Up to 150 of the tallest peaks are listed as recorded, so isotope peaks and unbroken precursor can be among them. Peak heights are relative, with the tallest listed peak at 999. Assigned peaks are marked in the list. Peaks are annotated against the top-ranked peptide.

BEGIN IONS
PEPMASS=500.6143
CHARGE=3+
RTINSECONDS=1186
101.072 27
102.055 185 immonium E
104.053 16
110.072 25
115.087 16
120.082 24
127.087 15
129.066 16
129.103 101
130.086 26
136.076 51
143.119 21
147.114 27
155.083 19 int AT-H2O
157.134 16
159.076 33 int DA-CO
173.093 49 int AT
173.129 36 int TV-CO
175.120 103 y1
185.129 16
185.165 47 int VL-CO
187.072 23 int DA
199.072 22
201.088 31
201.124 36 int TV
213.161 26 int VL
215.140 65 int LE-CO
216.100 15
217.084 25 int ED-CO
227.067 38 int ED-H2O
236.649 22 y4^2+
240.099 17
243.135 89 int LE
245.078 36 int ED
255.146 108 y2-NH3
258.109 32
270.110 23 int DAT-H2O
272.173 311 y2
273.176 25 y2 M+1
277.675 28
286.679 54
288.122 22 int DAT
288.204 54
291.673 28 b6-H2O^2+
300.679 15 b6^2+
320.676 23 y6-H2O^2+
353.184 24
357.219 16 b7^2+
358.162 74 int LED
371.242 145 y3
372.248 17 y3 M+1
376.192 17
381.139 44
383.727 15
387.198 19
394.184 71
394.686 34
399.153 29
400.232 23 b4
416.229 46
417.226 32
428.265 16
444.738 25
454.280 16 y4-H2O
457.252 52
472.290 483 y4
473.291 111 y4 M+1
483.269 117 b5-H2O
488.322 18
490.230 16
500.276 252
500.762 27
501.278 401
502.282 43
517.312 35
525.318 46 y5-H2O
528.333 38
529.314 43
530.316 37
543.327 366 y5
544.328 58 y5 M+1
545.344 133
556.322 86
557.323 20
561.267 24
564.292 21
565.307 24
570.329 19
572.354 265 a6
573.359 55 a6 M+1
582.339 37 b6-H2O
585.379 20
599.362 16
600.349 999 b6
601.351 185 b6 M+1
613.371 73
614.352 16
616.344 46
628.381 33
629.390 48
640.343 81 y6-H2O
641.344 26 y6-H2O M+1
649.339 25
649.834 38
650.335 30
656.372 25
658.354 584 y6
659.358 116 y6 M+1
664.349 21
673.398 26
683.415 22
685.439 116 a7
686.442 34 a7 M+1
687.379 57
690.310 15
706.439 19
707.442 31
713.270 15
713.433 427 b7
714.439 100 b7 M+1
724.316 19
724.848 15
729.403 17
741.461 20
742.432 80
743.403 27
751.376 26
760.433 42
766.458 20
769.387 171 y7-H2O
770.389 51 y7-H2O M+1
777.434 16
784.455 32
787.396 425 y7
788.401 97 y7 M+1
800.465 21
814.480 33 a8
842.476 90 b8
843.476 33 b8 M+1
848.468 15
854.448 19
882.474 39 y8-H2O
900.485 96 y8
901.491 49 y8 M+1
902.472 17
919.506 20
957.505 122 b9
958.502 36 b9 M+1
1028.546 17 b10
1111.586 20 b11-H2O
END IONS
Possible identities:
1. ARATTVLEDATVPR (confidence 0.99)
Elemental formula: C63H110N20O22
Calculated mass: 1498.8104 Da
Bonds covered: 9 of 13
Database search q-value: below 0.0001

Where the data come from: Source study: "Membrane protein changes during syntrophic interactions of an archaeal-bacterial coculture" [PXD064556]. The study covers Nitratidesulfovibrio vulgaris str. Hildenborough and Methanococcus maripaludis S2. Conditions of this sample: material: whole cells; medium: CCMA medium, anaerobic, 37 °C; time: stationary phase. The enzyme used for digestion was trypsin. The instrument in this experiment was Orbitrap Exploris 480; ions were fragmented by HCD.